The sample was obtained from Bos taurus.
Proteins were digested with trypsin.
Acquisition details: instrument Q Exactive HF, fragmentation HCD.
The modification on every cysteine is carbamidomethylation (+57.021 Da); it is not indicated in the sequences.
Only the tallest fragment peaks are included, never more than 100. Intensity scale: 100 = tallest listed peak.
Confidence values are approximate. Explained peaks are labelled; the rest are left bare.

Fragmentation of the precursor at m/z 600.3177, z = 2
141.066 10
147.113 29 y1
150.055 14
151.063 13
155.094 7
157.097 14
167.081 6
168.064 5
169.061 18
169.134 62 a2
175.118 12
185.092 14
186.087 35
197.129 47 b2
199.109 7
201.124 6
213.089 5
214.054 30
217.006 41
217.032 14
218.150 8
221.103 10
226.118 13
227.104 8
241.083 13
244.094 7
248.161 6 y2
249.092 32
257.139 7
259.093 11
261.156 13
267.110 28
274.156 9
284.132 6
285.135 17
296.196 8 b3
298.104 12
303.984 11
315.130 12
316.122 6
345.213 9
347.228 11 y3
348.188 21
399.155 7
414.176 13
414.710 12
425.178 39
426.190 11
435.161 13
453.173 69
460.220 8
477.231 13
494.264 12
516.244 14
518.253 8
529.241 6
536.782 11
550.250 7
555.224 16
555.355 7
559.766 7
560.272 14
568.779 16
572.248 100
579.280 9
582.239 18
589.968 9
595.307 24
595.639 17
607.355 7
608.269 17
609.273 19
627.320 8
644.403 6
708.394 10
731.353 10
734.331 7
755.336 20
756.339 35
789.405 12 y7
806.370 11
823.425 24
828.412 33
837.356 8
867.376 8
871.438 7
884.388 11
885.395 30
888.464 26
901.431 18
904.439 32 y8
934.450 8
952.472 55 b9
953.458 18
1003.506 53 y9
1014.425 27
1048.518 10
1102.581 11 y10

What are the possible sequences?
PVVDAQNEVTK 0.99